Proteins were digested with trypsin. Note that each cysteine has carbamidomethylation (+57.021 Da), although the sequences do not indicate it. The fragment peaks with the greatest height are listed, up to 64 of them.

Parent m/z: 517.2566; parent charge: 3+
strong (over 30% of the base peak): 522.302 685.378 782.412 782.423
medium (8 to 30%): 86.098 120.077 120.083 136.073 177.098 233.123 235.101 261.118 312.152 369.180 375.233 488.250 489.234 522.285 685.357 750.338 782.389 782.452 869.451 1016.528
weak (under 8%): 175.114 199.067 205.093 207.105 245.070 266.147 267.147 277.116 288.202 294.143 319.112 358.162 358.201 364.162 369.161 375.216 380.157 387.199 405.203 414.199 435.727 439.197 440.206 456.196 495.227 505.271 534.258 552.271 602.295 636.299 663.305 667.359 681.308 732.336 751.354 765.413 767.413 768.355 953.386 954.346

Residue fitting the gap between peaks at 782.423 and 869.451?
Peak-to-peak difference 87.028; matches serine (S), residue mass 87.032.

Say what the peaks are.
86.098 [imm. L/I] | 120.083 [imm. F] | 288.202 [y2] | 312.152 [b3-H2O] | 358.201 [y3-NH3] | 369.180 [b4-H2O] | 375.233 [y3] | 439.197 [internal-GFFS] | 495.227 [internal-FSPY] | 505.271 [y4-NH3] | 522.302 [y4] | 534.258 [b5] | 602.295 [y10-NH3²⁺] | 663.305 [b6-H2O] | 667.359 [y11²⁺] | 685.357 [y5] | 750.338 [b7-H2O] | 768.355 [b7] | 782.423 [y6] | 869.451 [y7] | 1016.528 [y8]

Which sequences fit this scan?
ESLGFFSPYFSLR
Posterior probability: 99%

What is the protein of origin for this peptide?
Uncharacterized protein (F7218_07385, A0A7K1P208, Helicobacter pylori), residues 241 to 253; it is shared, with other genes numbering 36.